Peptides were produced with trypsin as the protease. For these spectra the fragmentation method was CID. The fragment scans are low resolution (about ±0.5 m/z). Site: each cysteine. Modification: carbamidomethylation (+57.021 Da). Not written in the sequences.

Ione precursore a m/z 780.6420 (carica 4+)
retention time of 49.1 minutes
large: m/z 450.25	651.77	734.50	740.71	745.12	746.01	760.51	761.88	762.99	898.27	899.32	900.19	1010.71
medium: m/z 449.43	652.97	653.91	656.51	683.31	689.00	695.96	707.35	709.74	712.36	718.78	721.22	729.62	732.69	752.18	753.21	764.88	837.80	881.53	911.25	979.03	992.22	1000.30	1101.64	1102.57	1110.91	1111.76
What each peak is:
899.32 y8
898.27 y16++
1010.71 b18++
450.25 y8++
745.12 y6
740.71 b20+++
900.19 y8 13C
1000.30 y9
718.78 b13++
1110.91 b20++
979.03 y26+++
837.80 b23+++
1101.64 b20-H2O++
732.69 y20+++
Assignment: ALSDHHVYLEGTLLKPNMVTPGHACTQ[Deamidated]K as its M+1 isotope
ID confidence: tentative, 45%
Not ruled out: ALSDHHVYLEGTLLKPN[Deamidated]MVTPGHACTQK as its M+1 isotope (speculative, 5%); anything else (tentative, 50%)